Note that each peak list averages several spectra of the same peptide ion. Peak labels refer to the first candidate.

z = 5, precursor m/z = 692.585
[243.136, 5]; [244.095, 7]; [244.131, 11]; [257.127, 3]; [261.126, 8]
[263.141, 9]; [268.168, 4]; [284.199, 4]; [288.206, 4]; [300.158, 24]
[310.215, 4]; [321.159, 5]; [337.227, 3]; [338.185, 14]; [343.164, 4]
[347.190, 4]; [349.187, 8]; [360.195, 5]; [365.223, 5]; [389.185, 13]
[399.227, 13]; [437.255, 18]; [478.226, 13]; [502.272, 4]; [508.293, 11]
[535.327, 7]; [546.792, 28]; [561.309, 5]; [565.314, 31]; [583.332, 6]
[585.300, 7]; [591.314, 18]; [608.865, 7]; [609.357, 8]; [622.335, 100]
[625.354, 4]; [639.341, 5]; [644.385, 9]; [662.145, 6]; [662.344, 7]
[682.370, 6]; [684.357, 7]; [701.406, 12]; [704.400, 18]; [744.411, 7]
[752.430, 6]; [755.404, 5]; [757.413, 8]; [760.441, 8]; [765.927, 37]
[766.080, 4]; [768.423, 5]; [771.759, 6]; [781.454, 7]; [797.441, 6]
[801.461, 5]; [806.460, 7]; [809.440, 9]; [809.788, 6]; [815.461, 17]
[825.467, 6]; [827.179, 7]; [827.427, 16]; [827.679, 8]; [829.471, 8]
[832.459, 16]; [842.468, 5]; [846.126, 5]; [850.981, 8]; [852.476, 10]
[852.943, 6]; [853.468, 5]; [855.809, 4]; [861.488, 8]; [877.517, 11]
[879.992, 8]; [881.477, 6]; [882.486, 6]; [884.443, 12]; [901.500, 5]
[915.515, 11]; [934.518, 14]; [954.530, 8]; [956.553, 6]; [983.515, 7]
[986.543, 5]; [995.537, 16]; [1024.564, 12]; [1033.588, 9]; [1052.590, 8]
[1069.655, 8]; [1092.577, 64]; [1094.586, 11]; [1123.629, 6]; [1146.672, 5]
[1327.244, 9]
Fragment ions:
338.185 → y2+
437.255 → y3+
508.293 → y4+
565.314 → y5+
622.335 → y6+
347.190 → y7++
806.460 → y8+
934.518 → y10+
1033.588 → y11+
1146.672 → y12+
744.411 → y15++
829.471 → y17++
879.992 → y18++
915.515 → y19++
797.441 → y24+++
561.309 → b5+
760.441 → b7+
1069.655 → b10+
535.327 → b10++
608.865 → b11++
644.385 → b12++
701.406 → b13++
765.927 → b14++
815.461 → b15++
850.981 → b16++
901.500 → b17++
771.759 → b22+++
842.468 → b24+++
861.488 → b25+++
1327.244 → b26++
321.159 → y2-NH3+
757.413 → b14-NH3++
244.095 → int. NE
257.127 → int. AGGA
263.141 → int. VY
268.168 → int. APV
300.158 → int. EVA
310.215 → int. PVI
343.164 → int. NEV
609.357 → b11++ isotope
Hits:
1. KLSTMKAPVIFANEVATGLFGHLVGAIAGGAVYR 0.99
Modifications: none
Bond coverage: 22 of 33
Residues whose order the peaks leave open: K1-M5, K6-A7, P8-I10, G18-L19, F20-H22, Y33-R34

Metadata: This sample is of Escherichia coli origin. The experiment used HCD for fragmentation.